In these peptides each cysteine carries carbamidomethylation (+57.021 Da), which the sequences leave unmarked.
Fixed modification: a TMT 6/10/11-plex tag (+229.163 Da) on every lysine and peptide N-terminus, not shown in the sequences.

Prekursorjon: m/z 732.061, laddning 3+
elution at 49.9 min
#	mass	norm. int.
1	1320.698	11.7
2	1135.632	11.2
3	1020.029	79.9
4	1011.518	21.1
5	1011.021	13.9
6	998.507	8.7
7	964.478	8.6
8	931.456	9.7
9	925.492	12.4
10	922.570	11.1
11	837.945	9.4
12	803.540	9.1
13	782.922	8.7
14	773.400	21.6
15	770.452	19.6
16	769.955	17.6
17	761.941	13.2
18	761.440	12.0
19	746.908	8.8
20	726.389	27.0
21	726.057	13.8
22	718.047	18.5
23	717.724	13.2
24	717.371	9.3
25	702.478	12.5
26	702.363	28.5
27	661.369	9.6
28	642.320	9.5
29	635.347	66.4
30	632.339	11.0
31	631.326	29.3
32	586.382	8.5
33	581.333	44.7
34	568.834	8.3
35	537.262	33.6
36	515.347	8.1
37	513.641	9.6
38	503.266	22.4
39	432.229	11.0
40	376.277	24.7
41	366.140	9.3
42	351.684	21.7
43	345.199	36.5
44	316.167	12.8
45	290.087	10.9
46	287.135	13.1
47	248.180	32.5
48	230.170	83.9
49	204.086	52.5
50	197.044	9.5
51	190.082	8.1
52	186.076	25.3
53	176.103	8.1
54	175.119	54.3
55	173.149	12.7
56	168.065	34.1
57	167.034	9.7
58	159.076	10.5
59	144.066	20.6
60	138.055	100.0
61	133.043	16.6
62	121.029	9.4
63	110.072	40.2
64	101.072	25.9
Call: DSAQAATGQCTATVAKR
Est. probability: 0.99
Not ruled out: nothing close
Formula: C84[13C]8H158N26[15N]2O31S; Theoretical neutral mass: 2193.1578 Da; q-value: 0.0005; Protein: Kininogen-2 (KNG2, P01045); Protein positions: 97-113; Order not fixed by the main ion series: T7-T13, V14-K16
Labelled peaks:
ion	m/z
imm(Q)	101.072
imm(C(cam))	133.043
y1	175.119
cleaved tag	230.170
int SAQ	287.135
b1	345.199
b2	432.229
b3	503.266
y2-NH3	515.347
y3-NH3	586.382
b4	631.326
b5	702.363
y4	702.478
prec-H2O^3	726.057
prec-NH3^3	726.389
y12^2	746.908
b6	773.400
y14-NH3^2	837.945
y16^2	925.492

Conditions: Source organism: Bos taurus. Conditions of this sample: material: serum. Cleavage enzyme: trypsin. Data acquired on Q Exactive.